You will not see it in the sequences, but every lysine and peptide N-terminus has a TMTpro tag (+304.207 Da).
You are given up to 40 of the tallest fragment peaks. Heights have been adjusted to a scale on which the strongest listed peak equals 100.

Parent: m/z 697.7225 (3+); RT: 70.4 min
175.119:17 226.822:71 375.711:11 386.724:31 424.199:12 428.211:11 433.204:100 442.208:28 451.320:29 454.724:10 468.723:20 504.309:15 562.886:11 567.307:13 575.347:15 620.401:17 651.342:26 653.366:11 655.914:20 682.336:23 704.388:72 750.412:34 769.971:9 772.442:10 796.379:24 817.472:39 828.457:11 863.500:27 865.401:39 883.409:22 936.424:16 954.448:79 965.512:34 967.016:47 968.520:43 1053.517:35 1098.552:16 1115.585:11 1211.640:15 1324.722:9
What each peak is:
y1: 175.119
y6++: 386.724
b3: 651.342
b4: 750.412
y6: 772.442
y14++: 828.457
b5: 863.500
y9-NH3: 1098.552
y9: 1115.585
y10-NH3: 1211.640
y11-NH3: 1324.722
Candidate: MTNVLIVEDEQAIRR, almost certain, 99%
Modified residues: only the fixed ones
Formula: C83[13C]7H156N24[15N]2O28S
Monoisotopic mass: 2090.1479 Da
Error: -1.0 ppm
Intensity explained: 19%
Bond coverage: 7 of 14
Another precursor seems to contribute: AAGAELVGM[Oxidation]EDLADQIKK (4+), giving y1 451.320, b3 504.309, b4 575.347, b5 704.388, b6 817.472

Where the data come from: Cleavage enzyme: trypsin. The spectra were recorded on Orbitrap Fusion Lumos.